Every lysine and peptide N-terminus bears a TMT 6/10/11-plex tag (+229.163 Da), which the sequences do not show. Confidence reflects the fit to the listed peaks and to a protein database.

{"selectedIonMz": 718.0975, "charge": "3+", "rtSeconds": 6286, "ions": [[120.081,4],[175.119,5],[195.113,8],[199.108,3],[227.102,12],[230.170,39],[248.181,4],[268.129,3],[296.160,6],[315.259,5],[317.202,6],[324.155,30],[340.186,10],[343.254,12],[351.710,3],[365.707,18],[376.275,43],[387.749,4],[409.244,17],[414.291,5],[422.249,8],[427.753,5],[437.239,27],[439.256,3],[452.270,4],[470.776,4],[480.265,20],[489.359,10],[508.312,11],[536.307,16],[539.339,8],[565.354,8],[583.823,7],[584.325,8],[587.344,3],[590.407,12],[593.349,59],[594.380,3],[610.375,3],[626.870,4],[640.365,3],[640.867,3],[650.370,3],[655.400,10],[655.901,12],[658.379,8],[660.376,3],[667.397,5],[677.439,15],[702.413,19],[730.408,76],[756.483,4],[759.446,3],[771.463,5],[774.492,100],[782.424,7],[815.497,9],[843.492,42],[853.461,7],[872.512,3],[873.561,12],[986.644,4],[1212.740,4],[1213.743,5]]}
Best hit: SYLHLPPEIVPSTLK
Estimated confidence: high
Chemical formula: C96[13C]8H168N20[15N]2O26 | Precursor error: -0.1 ppm | Cleavages seen: 13 of 14 | Neutral mass: 2151.271 Da | Residues whose order the peaks leave open: P7-E8
Explained peaks:
- 195.113: int PP
- 199.108: int PE-28
- 227.102: int PE
- 230.170: tag ion
- 317.202: b1
- 324.155: int PPE
- 340.186: int PEI
- 365.707: b4^2+
- 376.275: y1
- 387.749: y5^2+
- 422.249: b5^2+
- 437.239: int LPPE
- 439.256: int PEIV
- 452.270: a2
- 470.776: b6^2+
- 480.265: b2
- 489.359: y2
- 536.307: int PPEIV
- 565.354: a3
- 583.823: b8^2+
- 584.325: b8^2+ M+1
- 590.407: y3
- 593.349: b3
- 640.365: b9^2+
- 640.867: b9^2+ M+1
- 655.400: y10^2+
- 655.901: y10^2+ M+1
- 677.439: y4
- 702.413: a4
- 730.408: b4
- 756.483: y5-18
- 771.463: y12-18^2+
- 774.492: y5
- 815.497: a5
- 843.492: b5
- 873.561: y6
- 986.644: y7
- 1212.740: y9
- 1213.743: y9 M+1
Likely also present: LPM(+15.99)ALTAENLADQYK, 3+, precursor 718.06. Ions: y2 539.339, b3 587.344, b4 658.379, y3 667.397, y4 782.424, y5 853.461, b6 872.512

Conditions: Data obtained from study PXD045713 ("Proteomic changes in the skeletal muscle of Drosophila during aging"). The biological material was derived from Drosophila melanogaster. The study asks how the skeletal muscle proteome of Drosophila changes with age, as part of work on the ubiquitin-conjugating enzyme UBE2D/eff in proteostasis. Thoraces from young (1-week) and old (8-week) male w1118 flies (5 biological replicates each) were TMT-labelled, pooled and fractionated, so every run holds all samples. Sample conditions: run type: fraction series; strain: w1118; material: thorax (skeletal muscle), male; mixed conditions: age 1 week and 8 weeks; fraction: 6. The digesting enzyme was trypsin. Peptides were fragmented with HCD and the spectra were recorded on Orbitrap Fusion.